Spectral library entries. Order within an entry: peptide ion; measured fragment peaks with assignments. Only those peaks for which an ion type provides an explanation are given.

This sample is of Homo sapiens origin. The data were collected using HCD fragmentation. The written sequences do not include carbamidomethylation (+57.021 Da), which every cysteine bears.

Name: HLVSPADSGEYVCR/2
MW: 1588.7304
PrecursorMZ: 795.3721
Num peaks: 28
110.071 56 imm. H
136.075 5 imm. Y
158.093 1 y1-17
175.118 9 y1
223.155 69 a2
251.149 100 b2
284.160 6 int. VSP
318.123 1 y2-17
332.207 42 b3-18
335.148 2 y2
350.218 19 b3
355.195 1 int. VSPA
419.238 11 b4-18
437.248 11 b4
577.248 2 y10^2
597.280 5 y4
620.766 2 y11^2
720.373 1 b7
783.341 4 y6
786.364 10 precursor-18^2
870.375 26 y7
985.408 5 y8
993.454 6 b10
1153.494 37 y10
1222.515 2 y11-18
1240.522 44 y11
1339.593 57 y12
1452.690 9 y13
Estimated confidence: 0.99

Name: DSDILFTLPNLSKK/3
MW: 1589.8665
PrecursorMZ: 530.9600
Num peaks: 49
120.081 59 imm. F
129.102 25 y1-18
130.086 7 y1-17
147.113 8 y1
175.071 63 a2
183.149 5 int. LP-28
185.056 28 b2-18
187.144 11 int. TL-28
199.180 11 int. IL-28
201.123 34 int. LS
203.066 25 b2
211.144 4 int. LP
212.103 16 int. PN
215.139 4 int. TL
216.134 6 int. SK
221.128 10 int. FT-28
227.175 9 int. IL
229.118 30 int. DI
231.113 11 int. FT-18
233.165 28 int. LF-28
249.123 8 int. FT
261.160 15 int. LF
275.207 5 y2
300.082 33 b3-18
316.149 5 int. SDI
318.093 36 b3
325.186 14 int. LPN
334.707 4 y6-18^2
342.202 12 int. DIL
343.713 19 y6^2
400.254 6 y7^2
403.182 7 a4
412.218 10 int. PNLS
413.166 4 b4-18
431.176 11 b4
475.326 7 y4
515.306 4 y9-18^2
524.314 12 y9^2
540.312 12 int. PNLSK
544.260 4 b5
571.851 5 y10-18^2
580.856 7 y10^2
589.369 6 y5
668.402 4 y6-18
686.419 100 y6
799.503 19 y7
900.552 39 y8
1047.622 20 y9
1160.698 4 y10
Estimated confidence: 0.90

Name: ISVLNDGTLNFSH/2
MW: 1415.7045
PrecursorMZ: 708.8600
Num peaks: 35
110.071 12 imm. H
120.081 2 imm. F
156.077 34 y1
159.112 8 int. SV-28
173.129 22 a2
183.113 18 b2-18
185.165 20 int. VL-28
187.108 13 int. SV
201.124 38 b2
213.160 12 int. VL
225.099 4 y2-18
228.134 14 int. LN
230.076 2 int. ND
243.109 22 y2
262.119 3 int. NF
282.182 100 b3-18
300.193 36 b3
343.161 5 int. LND
385.281 12 a4
390.179 20 y3
413.278 5 b4
504.221 27 y4
559.271 5 y10^2
617.306 25 y5
718.348 13 y6
757.369 11 y7-18
775.375 50 y7
873.379 4 y8-17
890.400 34 y8
987.427 23 y9-17
1004.444 81 y9
1100.505 5 y10-17
1117.529 33 y10
1216.597 5 y11
1303.624 11 y12
Estimated confidence: 0.99